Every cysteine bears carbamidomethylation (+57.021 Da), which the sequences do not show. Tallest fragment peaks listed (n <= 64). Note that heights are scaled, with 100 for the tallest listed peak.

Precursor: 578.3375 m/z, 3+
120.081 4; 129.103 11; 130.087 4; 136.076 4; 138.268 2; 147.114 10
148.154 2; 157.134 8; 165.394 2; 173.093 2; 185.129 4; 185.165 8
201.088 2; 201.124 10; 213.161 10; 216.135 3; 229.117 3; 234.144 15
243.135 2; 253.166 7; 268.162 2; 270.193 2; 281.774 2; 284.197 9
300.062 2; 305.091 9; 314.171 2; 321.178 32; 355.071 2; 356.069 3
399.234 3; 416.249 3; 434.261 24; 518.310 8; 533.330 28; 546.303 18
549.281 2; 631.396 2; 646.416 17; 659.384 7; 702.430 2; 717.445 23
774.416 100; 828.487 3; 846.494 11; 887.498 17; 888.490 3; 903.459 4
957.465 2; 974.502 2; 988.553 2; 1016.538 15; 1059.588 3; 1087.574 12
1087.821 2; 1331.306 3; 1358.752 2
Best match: LREFIDIEAIVLSSK
Confidence: almost certain
Formula: C79H133N19O24; Theoretical neutral mass: 1731.9771 Da; Precursor error: +7.8 ppm; Share of listed intensity explained: 90%; Bonds covered: 13 of 14; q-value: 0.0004; Species: Sordaria macrospora; Neutral mass: 1731.991 Da
Fragment annotation:
120.08,imm. F
129.10,y1-H2O
130.09,y1-NH3
147.11,y1
157.13,AI-CO internal
173.09,EA-CO internal
185.13,AI internal
185.17,IV-CO internal
201.09,EA internal
201.12,LS internal
213.16,IV internal
216.14,y2-H2O
229.12,ID internal
234.14,y2
243.14,IE internal
253.17,b2-NH3
270.19,b2
284.20,AIV internal
314.17,IEA internal
321.18,y3
399.23,b3
416.25,y4-H2O
434.26,y4
518.31,a4
533.33,y5
546.30,b4
631.40,a5
646.42,y6
659.38,b5
717.45,y7
774.42,b6
828.49,y8-H2O
846.49,y8
887.50,b7
988.55,a8
1016.54,b8
1059.59,a9
1087.57,b9

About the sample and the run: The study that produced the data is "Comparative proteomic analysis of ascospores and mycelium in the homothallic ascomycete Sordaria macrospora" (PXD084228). This sample is of Sordaria macrospora origin. Recorded for this sample: genotype: wild type; medium: SWG medium. The digesting enzyme was trypsin. Setup: Q Exactive HF, HCD.